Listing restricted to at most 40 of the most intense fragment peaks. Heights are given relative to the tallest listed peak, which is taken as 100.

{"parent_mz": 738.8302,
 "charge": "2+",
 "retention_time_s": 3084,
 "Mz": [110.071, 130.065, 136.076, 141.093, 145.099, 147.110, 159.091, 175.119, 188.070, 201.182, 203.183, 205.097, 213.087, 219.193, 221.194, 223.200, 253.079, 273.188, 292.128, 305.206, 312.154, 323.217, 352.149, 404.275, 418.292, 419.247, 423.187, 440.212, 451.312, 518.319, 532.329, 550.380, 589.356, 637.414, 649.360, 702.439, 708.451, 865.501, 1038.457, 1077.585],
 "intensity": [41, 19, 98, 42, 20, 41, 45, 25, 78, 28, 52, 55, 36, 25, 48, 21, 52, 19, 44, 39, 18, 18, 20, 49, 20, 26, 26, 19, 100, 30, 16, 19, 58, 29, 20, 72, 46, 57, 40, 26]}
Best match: [iTRAQ8plex]-VNMGGC[Carbamidomethyl]DFSW (prob. 99%)
Monoisotopic mass: 1475.6480 Da
Precursor mass error: -1.5 ppm
Matched intensity: 18%
Bonds covered: 6 of 9
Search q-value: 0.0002
Precursor neutral mass: 1475.646 Da
Peptide ends: one end was not made by the enzyme
Residues the ladder does not order: G4-D7
Labelled peaks:
y1 205.10
y2 292.13
b1 404.28
b2 518.32
b3 649.36
b7 1038.46
imm(W) 159.09

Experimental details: Sample from Penaeus vannamei. The sample: material: hepatopancreas; treatment: white spot syndrome virus infection; time: 12 h post infection. Enzyme: trypsin. Analysis was carried out on Q Exactive HF.